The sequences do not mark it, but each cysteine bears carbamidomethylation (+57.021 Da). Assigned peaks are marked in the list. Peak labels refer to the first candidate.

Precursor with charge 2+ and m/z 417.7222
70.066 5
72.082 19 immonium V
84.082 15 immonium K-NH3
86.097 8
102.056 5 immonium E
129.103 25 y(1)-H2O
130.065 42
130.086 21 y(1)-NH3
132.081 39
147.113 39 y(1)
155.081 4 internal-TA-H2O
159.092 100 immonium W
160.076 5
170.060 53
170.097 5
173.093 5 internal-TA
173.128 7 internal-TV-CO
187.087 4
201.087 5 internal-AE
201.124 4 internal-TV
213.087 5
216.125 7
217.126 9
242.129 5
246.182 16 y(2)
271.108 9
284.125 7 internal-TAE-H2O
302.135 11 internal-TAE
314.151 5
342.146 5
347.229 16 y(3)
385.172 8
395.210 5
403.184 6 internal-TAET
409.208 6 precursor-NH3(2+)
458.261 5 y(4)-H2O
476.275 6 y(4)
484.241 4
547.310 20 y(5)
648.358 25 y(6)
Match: WTAETVK (99%)
PTMs: none; Molecular formula: C38H59N9O12; Matched intensity: 62%; Backbone bonds with an ion: 6 of 6; Protein's organism: Caenorhabditis elegans; Measured neutral mass: 833.430 Da

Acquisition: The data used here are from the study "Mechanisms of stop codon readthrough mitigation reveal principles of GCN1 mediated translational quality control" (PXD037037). The study covers Caenorhabditis elegans and Homo sapiens. Enzymatic digestion was performed using trypsin. For these measurements the instrument was Q Exactive HF and fragmentation was done by HCD.